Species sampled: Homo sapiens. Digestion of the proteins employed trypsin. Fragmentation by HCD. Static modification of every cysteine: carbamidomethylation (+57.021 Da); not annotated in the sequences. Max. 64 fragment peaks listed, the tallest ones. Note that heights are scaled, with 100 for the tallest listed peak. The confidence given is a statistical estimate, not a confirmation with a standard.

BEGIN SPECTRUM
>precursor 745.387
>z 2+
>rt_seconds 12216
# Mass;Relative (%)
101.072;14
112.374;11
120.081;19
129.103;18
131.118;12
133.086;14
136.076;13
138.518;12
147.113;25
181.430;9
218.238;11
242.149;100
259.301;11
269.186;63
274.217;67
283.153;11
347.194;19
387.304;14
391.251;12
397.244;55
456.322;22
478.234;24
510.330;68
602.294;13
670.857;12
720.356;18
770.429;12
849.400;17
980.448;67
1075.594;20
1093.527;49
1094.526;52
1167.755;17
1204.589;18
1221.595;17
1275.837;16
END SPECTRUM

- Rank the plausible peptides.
  (ac)-LIQLMEEIMAEK
Reliability: 99%
Close rivals: none

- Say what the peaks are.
  int IQ (242.149), b4 (510.330), y8 (980.448), b2 (269.186), b3 (397.244), y9 isotope (1094.526), y9 (1093.527), y1 (147.113), y4 (478.234), y3 (347.194), y1-H2O (129.103), y6 (720.356), y10 (1221.595), y7 (849.400), imm. Q (101.072), y10-H2O++ (602.294)

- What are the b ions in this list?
  b2, b3 and b4.

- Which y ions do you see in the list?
  y1, y3, y4, y6, y7, y8, y9 and y10.